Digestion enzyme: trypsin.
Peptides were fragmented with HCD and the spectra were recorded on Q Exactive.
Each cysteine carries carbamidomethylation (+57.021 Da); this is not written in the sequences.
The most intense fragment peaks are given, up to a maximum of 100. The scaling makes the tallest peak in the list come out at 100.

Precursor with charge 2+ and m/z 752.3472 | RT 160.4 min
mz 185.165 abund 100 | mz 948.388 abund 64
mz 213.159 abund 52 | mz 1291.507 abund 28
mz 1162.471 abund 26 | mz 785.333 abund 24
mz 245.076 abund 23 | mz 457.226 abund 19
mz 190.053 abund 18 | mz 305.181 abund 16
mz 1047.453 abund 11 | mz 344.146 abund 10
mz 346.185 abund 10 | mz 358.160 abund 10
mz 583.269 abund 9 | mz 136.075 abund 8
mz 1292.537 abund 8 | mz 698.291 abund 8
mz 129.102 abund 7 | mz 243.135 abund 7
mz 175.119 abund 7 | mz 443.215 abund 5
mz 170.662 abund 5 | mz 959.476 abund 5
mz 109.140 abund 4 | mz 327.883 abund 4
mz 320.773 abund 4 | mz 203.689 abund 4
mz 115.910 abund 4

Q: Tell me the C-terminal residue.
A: Residue: lysine (K).

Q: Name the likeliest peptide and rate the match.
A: VLEDVYSDYDSAK, probability 99%

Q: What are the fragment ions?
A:
129.102	y1-H2O
136.075	imm Y
185.165	a2
213.159	b2
243.135	LE internal
245.076	ED internal
305.181	y3
344.146	EDV internal
358.160	LED internal
457.226	b4
583.269	y5
698.291	y6
785.333	y7
948.388	y8
1047.453	y9
1162.471	y10
1291.507	y11

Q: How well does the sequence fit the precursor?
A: theoretical_mz=752.3461; error=+1.4 ppm.

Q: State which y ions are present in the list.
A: y3, y5, y6, y7, y8, y9, y10 and y11.

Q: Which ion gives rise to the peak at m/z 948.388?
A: m/z 948.388 is labelled y8, which refers to the last 8 residues (YSDYDSAK), charge 1+.